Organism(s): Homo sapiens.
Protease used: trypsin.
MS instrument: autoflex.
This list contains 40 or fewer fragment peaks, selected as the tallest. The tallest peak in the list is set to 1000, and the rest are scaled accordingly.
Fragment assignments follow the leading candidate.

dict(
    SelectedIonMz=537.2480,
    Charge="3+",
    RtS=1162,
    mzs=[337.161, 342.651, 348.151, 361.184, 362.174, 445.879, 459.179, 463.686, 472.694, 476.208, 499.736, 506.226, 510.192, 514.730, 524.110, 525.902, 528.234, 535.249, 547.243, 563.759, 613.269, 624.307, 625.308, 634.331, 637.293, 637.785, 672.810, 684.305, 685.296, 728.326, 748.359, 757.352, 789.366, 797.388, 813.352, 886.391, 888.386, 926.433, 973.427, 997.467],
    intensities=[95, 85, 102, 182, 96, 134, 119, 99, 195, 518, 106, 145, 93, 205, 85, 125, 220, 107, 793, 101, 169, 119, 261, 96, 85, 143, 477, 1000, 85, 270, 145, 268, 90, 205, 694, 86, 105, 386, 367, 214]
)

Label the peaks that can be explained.
y3 361.184, y4 476.208, y5 547.243, y6²⁺ 342.651, y7 797.388, y9 997.467, y10²⁺ 563.759, y11²⁺ 637.293, y12²⁺ 672.810, b3 337.161, b5 613.269, b6 684.305, b7 813.352, b8 926.433, y4-NH3 459.179, y13-NH3²⁺ 728.326

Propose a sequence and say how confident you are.
- HQAFEAELHAN(+0.98)ADR (almost certain)

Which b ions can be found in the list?
b3, b5, b6, b7 and b8.

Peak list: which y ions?
y3, y4, y5, y6, y7, y9, y10, y11 and y12.

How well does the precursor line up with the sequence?
Calculated m/z 537.2500 implies an error of -3.7 ppm.